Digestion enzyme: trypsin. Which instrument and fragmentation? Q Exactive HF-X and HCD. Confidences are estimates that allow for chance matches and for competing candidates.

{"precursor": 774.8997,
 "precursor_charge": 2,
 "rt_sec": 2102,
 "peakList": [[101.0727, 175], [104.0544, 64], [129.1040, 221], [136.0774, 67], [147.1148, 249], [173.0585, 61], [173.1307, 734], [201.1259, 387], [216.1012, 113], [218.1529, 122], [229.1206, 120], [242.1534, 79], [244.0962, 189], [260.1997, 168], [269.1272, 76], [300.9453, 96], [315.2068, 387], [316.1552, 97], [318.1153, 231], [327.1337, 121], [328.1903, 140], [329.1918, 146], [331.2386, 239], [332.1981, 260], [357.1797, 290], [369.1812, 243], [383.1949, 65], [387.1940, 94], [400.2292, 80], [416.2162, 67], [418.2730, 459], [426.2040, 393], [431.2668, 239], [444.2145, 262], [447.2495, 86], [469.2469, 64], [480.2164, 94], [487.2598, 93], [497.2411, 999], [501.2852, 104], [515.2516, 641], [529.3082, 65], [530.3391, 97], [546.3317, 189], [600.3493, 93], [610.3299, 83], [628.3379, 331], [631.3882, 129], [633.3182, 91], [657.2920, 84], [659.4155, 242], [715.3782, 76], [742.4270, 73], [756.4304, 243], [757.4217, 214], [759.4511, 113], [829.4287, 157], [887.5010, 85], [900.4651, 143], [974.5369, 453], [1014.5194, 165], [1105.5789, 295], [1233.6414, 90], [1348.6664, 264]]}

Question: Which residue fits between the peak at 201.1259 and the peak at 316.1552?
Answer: The peaks are 115.0293 apart, matching aspartate (D) with residue mass 115.0269.

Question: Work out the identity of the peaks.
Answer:
147.1148	y1
218.1529	y2
332.1981	y3
431.2668	y4
530.3391	y5
631.3882	y6
759.4511	y7
887.5010	y8
974.5369	y9
1105.5789	y10
1233.6414	y12
1348.6664	y13
201.1259	b2
316.1552	b3
444.2145	b5
129.1040	y1-H2O
742.4270	y7-NH3
715.3782	y14-H2O++
426.2040	b5-H2O
173.1307	a2
416.2162	a5
244.0962	int DGA
101.0727	imm(Q)
104.0544	imm(M)

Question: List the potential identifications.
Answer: TVDGAMSQQTVVNAK
Estimated confidence: very high

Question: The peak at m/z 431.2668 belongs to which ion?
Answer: That peak, m/z 431.2668, is y4: the last 4 residues (VNAK), charge 1+.

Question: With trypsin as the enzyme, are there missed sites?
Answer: No.

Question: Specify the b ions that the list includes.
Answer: b2, b3 and b5.

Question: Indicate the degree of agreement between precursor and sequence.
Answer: theoretical_mz=774.8880; error=+15.2 ppm.